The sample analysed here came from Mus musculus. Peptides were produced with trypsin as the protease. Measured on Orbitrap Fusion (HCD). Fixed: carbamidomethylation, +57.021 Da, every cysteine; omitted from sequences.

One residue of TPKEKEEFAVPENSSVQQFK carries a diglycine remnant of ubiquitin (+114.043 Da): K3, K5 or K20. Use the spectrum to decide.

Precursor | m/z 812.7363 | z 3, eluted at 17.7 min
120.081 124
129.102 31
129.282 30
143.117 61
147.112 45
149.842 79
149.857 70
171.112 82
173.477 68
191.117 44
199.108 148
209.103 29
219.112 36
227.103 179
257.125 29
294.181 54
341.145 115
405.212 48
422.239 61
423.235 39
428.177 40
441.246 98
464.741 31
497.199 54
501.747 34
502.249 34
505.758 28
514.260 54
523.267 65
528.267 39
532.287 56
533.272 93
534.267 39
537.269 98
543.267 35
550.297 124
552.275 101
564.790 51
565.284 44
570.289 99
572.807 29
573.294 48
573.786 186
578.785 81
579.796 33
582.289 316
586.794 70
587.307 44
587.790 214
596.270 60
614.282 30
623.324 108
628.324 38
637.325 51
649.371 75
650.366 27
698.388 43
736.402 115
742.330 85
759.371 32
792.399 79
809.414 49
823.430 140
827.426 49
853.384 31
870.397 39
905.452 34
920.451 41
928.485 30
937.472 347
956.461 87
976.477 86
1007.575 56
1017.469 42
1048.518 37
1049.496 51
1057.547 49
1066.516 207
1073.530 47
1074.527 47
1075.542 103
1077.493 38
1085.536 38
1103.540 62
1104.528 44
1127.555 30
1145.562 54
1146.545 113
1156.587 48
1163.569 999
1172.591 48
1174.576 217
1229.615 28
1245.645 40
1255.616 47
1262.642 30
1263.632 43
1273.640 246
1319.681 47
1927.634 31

Ion evidence (b3 at 441.246 and b4 at 570.289) fits K3, not K5. With the modification on K3 there is a fit to y10^2 at 582.289, y10 at 1163.569 and b10 at 1273.640; with it on K20 there is not. site: K3 | peptide: TPK(gg)EKEEFAVPENSSVQQFK.

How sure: almost certain, 99%
Explained peaks: y1 = 147.112, y2 = 294.181, y3 = 422.239, y4 = 550.297, y5 = 649.371, y6 = 736.402, y7 = 823.430, y8 = 937.472, y9 = 1066.516, y10 = 1163.569, y10^2 = 582.289, y11 = 1262.642, b2 = 199.108, b3 = 441.246, b4 = 570.289, b5 = 698.388, b6 = 827.426, b7 = 956.461, b8 = 1103.540, b8^2 = 552.275, b9 = 1174.576, b9^2 = 587.790, b10 = 1273.640, b10^2 = 637.325, b19^2 = 1145.562, y1-18 = 129.102, y3-17 = 405.212, y4-18 = 532.287, y4-17 = 533.272, y8-17 = 920.451, y9-18 = 1048.518, y9-17 = 1049.496, y10-17 = 1146.545, b3-18 = 423.235, b6-18 = 809.414, b8-18 = 1085.536, b8-18^2 = 543.267, b9-18^2 = 578.785, b10-18 = 1255.616, b10-18^2 = 628.324, a2 = 171.112, a8 = 1075.542, a10 = 1245.645, int(FA-28) = 191.117, int(FA) = 219.112, int(PE) = 227.103, int(QQ) = 257.125, int(PEN) = 341.145, int(PENS) = 428.177, int(PENSSV) = 614.282, Imm-F = 120.081